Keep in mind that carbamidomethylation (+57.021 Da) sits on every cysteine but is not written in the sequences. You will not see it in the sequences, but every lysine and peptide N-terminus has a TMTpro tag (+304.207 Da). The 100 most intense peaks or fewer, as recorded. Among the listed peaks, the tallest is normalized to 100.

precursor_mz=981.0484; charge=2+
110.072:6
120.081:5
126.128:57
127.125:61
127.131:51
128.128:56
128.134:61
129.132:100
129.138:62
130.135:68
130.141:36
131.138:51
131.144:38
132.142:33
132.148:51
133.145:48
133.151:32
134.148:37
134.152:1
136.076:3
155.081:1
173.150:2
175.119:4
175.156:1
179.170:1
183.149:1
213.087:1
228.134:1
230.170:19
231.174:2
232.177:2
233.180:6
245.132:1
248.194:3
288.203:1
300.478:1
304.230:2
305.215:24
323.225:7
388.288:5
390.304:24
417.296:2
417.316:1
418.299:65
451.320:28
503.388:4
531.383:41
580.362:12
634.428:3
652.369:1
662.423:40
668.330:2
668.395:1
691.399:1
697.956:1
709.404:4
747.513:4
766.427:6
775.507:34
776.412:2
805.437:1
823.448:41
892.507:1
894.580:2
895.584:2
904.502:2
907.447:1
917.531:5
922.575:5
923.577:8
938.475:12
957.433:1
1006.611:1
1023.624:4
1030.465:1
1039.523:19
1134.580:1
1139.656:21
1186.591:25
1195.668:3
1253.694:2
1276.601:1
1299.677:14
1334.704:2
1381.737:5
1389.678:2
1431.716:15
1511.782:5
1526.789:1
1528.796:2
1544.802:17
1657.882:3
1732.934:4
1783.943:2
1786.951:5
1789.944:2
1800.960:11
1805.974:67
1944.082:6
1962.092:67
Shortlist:
- IIMLFTDGGEEK 99%
Modified residues: only the fixed ones
Formula: C76[13C]14H147N15[15N]4O26S
Calculated monoisotopic mass: 1960.0836 Da
Precursor error: -0.7 ppm
Intensity explained: 79%
Cleavages seen: 11 of 11
Source protein: Voltage-dependent calcium channel subunit alpha-2/delta-1 (CACNA2D1, A0A9F2WE81)
Location: 276-287
Order not fixed by the main ion series: none
Assignments: y1 (451.320), y2 (580.362), y3 (709.404), y4 (766.427), y5 (823.448), y6 (938.475), y7 (1039.523), y8 (1186.591), y9 (1299.677), b1 (418.299), b2 (531.383), b3 (662.423), b4 (775.507), b5 (922.575), b6 (1023.624), b8 (1195.668), b10 (1381.737), y3-H2O (691.399), y5-H2O (805.437), a1 (390.304), a2 (503.388), a3 (634.428), a4 (747.513), a5 (894.580), int IM (245.132), imm(F) (120.081), cleaved tag (305.215), tag reporter (126.128), tag reporter (127.125), tag reporter (127.131), tag reporter (128.128), tag reporter (128.134), tag reporter (129.132), tag reporter (129.138), tag reporter (130.135), tag reporter (130.141), tag reporter (131.138), tag reporter (131.144), tag reporter (132.142), tag reporter (132.148), tag reporter (133.145), tag reporter (133.151), tag reporter (134.148), tag reporter (134.152), a5 isotope (895.584)

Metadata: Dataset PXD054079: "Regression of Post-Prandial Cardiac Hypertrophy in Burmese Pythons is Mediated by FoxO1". Organism of origin: Python bivittatus. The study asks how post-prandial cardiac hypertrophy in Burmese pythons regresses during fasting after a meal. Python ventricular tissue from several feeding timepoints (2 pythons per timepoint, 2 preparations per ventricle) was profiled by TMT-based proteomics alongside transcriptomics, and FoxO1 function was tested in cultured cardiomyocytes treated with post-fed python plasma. The sample: material: heart ventricle tissue; mixed: pooled feeding timepoints (TMT multiplex). The protease used was trypsin. Recorded on Q Exactive HF-X. Fragments with a clear isotope pattern were recalculated as singly charged ions.